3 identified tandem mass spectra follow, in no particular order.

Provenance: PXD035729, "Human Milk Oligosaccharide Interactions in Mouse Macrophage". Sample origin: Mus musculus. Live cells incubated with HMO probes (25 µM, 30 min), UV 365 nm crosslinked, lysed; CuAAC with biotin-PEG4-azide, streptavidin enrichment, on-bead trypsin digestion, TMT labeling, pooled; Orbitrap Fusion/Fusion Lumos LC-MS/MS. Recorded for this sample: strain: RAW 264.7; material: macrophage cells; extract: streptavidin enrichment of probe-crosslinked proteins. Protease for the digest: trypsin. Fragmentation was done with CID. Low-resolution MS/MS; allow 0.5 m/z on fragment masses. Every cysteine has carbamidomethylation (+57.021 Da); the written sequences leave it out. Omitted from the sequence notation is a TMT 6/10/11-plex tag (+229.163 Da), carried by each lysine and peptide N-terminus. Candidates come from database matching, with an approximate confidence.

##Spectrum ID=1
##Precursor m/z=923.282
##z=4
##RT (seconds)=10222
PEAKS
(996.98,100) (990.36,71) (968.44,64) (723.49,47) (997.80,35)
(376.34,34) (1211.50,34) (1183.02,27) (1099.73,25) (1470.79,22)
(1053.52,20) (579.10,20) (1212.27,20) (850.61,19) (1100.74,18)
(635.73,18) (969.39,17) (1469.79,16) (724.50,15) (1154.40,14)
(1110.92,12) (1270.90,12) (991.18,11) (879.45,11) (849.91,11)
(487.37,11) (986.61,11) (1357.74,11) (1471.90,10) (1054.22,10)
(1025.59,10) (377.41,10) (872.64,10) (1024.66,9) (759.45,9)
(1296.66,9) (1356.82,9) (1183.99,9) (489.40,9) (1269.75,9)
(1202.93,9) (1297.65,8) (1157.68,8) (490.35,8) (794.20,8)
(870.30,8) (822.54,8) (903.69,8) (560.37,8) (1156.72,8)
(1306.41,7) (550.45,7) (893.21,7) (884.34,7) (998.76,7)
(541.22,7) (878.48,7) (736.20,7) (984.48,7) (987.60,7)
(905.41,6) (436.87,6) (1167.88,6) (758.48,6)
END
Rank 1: SITDIINIGIGGSDLGPLMVTEALKPYSK [confident]
Theoretical neutral mass: 3689.0934 Da
Backbone bonds with an ion: 16 of 28
What each peak is: 376.34 (y1) | 377.41 (y1 13C) | 436.87 (b6^2) | 541.22 (y5^2) | 550.45 (b8^2) | 579.10 (b9^2) | 723.49 (y4) | 724.50 (y4 13C) | 736.20 (b13^2) | 759.45 (b5) | 849.91 (b15^2) | 872.64 (b6) | 878.48 (b16^2) | 968.44 (y13^2 or b7-H2O) | 986.61 (b7) | 987.60 (b7 13C) | 996.98 (y14^2) | 1053.52 (y15^2) | 1054.22 (y26^3) | 1099.73 (b8) | 1100.74 (b8 13C) | 1110.92 (y16^2) | 1154.40 (y17^2) | 1156.72 (b9) | 1183.02 (y18^2) | 1211.50 (y19^2) | 1269.75 (b10) | 1296.66 (y21^2 or b24-H2O^2) | 1470.79 (b13) | 1471.90 (b13 13C)

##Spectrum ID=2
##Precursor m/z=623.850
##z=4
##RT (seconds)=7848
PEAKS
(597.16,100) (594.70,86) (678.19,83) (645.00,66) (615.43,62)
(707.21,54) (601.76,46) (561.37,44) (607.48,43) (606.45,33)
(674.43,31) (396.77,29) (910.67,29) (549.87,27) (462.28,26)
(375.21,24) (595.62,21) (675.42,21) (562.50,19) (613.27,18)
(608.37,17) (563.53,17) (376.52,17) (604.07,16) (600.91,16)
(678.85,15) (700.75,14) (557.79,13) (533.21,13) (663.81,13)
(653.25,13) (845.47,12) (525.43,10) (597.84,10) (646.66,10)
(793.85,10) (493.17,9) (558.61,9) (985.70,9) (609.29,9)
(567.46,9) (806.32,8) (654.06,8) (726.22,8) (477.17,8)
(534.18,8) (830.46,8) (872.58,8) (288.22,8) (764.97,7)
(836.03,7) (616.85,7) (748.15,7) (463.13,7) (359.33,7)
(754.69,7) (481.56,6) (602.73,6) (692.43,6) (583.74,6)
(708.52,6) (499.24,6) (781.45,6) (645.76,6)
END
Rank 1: DMAGLLKPAACTMLVSSLR [confident]
Theoretical neutral mass: 2491.3730 Da
Backbone bonds with an ion: 9 of 18
What each peak is: 288.22 (y2) | 375.21 (y3) | 462.28 (y4) | 463.13 (y4 13C) | 561.37 (y5) | 562.50 (y5 13C) | 594.70 (b7^2) | 653.25 (y12^2) | 674.43 (y6) | 678.19 (b9^2) | 793.85 (b11^2) | 830.46 (b6)

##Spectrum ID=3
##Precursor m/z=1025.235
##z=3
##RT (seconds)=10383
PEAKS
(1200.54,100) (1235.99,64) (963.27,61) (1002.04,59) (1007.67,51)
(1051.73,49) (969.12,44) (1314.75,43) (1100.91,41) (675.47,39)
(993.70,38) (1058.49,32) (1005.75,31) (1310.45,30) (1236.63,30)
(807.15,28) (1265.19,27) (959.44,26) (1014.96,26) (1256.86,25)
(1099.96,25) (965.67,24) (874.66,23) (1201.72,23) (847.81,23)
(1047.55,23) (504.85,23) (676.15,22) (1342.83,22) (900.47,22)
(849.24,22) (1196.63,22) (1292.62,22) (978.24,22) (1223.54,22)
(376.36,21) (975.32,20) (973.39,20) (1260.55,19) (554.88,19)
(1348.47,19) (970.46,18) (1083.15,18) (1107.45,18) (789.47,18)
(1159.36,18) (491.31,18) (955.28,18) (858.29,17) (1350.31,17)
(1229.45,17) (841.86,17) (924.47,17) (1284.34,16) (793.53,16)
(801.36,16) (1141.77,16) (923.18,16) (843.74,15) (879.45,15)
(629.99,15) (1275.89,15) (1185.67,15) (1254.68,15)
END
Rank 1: ILLLDEATSALDTESEAVVQAALDK [fairly confident]
Theoretical neutral mass: 3072.6848 Da
Backbone bonds with an ion: 10 of 24
What each peak is: 376.36 (y1) | 491.31 (y2) | 675.47 (y4) | 793.53 (b13^2) | 849.24 (b14-H2O^2) | 858.29 (b14^2) | 874.66 (y6) | 1100.91 (b19^2) | 1185.67 (b9) | 1196.63 (y21^2) | 1200.54 (b21^2) | 1235.99 (b22^2) | 1256.86 (b10) | 1292.62 (b23^2) | 1342.83 (y11-NH3)